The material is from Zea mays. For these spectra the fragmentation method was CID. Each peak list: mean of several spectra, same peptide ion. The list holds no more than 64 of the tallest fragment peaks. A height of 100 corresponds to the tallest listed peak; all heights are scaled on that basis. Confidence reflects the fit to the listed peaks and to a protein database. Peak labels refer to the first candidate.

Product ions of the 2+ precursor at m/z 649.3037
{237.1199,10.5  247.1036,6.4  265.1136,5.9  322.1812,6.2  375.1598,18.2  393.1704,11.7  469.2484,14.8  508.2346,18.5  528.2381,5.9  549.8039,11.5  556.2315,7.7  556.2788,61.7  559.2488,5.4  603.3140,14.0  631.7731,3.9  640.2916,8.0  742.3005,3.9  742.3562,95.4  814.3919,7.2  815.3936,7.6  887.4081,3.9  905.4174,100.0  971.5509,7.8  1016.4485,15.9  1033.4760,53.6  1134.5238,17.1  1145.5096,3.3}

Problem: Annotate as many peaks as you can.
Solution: 237.12 a2, 247.10 b2-18, 265.11 b2, 322.18 y2, 375.16 b3-18, 393.17 b3, 469.25 y3, 508.23 y7-18(2+), 528.24 a4, 556.23 b4, 556.28 y4, 559.25 y8-17(2+), 640.29 prec-18(2+), 742.30 b5, 742.36 y5, 887.41 y6-18, 905.42 y6, 1016.45 y7-17, 1033.48 y7, 1134.52 y8

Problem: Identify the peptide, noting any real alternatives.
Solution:
1. YTQYWSFFR (0.99)